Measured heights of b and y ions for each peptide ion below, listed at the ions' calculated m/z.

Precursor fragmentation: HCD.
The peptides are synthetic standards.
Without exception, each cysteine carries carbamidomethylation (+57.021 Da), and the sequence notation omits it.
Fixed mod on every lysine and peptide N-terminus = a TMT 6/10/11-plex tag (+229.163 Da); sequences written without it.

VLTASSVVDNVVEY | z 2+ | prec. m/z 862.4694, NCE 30
182.0812 12 y1
311.1237 10 y2
329.2386 22 b1
410.1922 12 y3
442.3227 17 b2
543.3704 14 b3
614.4075 29 b4
701.4395 26 b5
788.4716 55 b6
887.5400 100 b7
986.6083 48 b8
1101.6353 47 b9
1215.6782 38 b10
1314.7467 21 b11

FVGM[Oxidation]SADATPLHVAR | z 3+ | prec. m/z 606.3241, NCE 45
175.1190 31 y1
241.6453 16 y4(2+)
246.1561 13 y2
298.1874 2 y5(2+)
345.2245 18 y3
346.7137 4 y6(2+)
377.2386 52 b1
476.3070 38 b2
482.2834 30 y4
533.3285 100 b3
595.3674 15 y5
680.3639 24 b4
692.4202 43 y6
767.3959 9 b5
793.4679 5 y7
838.4330 1 b6
864.5050 7 y8
953.4600 4 b7
979.5320 5 y9

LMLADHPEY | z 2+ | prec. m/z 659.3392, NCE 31
182.0812 1 y1
311.1237 4 y2
343.2543 6 b1
408.1765 52 y3
455.7545 21 b6(2+)
474.2948 7 b2
504.2809 3 b7(2+)
545.2354 3 y4
568.8022 22 b8(2+)
587.3788 9 b3
658.4160 11 b4
773.4429 100 b5
910.5018 55 b6
975.4241 2 y8

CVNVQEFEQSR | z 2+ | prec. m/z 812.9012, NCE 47
175.1190 47 y1
262.1510 14 y2
390.2009 100 b1
489.2693 26 b2
519.2521 3 y4
603.3122 58 b3
666.3206 8 y5
702.3806 14 b4
795.3632 2 y6
830.4392 9 b5
923.4218 1 y7
959.4818 5 b6
1022.4902 2 y8
1136.5331 1 y9

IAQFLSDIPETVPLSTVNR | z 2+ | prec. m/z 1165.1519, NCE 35
175.1190 10 y1
289.1619 3 y2
343.2543 38 b1
388.2303 3 y3
414.2914 32 b2
489.2780 4 y4
542.3500 44 b3
576.3100 7 y5
689.4184 40 b4
786.4468 42 y7
802.5024 26 b5
885.5153 8 y8
889.5345 11 b6
986.5629 21 y9
1004.5614 100 b7
1115.6055 3 y10
1117.6455 48 b8
1212.6583 84 y11
1325.7423 67 y12
1343.7408 4 b10
1440.7693 12 y13
1444.7885 5 b11
1527.8013 29 y14
1543.8569 8 b12
1640.8854 21 y15
1787.9537 15 y16
1916.0123 7 y17
1987.0494 15 y18

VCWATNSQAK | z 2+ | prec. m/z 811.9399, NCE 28
329.2386 100 b1
376.2757 58 y1
447.3128 43 y2
489.2693 50 b2
575.3714 15 y3
662.4034 26 y4
675.3486 33 b3
746.3857 43 b4
776.4464 28 y5
847.4333 20 b5
877.4941 52 y6
948.5312 52 y7
961.4763 17 b6
1048.5083 12 b7
1134.6105 27 y8
1176.5669 15 b8
1247.6040 23 b9
1294.6411 47 y9